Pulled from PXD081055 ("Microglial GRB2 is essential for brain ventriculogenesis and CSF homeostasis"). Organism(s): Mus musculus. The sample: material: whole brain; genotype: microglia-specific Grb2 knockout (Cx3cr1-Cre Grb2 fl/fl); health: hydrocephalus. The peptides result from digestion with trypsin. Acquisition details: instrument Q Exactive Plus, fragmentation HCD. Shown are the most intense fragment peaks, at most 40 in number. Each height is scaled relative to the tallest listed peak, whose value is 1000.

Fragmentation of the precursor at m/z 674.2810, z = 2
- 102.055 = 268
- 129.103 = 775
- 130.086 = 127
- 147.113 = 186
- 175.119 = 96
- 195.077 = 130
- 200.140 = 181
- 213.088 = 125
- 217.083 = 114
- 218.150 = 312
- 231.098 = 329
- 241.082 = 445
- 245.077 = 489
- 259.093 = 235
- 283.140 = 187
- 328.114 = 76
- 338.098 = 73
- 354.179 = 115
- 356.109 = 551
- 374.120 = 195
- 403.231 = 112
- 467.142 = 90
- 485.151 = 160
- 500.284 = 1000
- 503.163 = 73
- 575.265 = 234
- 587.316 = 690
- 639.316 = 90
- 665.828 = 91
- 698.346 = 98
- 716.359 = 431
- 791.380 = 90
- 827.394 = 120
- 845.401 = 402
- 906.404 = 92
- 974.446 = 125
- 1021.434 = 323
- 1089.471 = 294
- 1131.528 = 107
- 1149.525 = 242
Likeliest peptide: EEDEEESPGQAK - 99%
Modified residues: none
Precursor mass error: +0.0 ppm
Backbone bonds with an ion: 9 of 11
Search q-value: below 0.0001
Order not shown by the fragments: G9-Q10
Labelled peaks: 102.055 = a1 | 129.103 = y1-H2O | 130.086 = y1-NH3 | 147.113 = y1 | 200.140 = y2-H2O | 217.083 = int(ES) | 218.150 = y2 | 231.098 = a2 | 241.082 = b2-H2O | 245.077 = int(ED) | 259.093 = b2 | 283.140 = int(PGQ) | 354.179 = int(PGQA) | 356.109 = b3-H2O | 374.120 = b3 | 403.231 = y4 | 485.151 = b4-H2O | 500.284 = y5 | 503.163 = b4 | 587.316 = y6 | 698.346 = y7-H2O | 716.359 = y7 | 827.394 = y8-H2O | 845.401 = y8 | 974.446 = y9 | 1089.471 = y10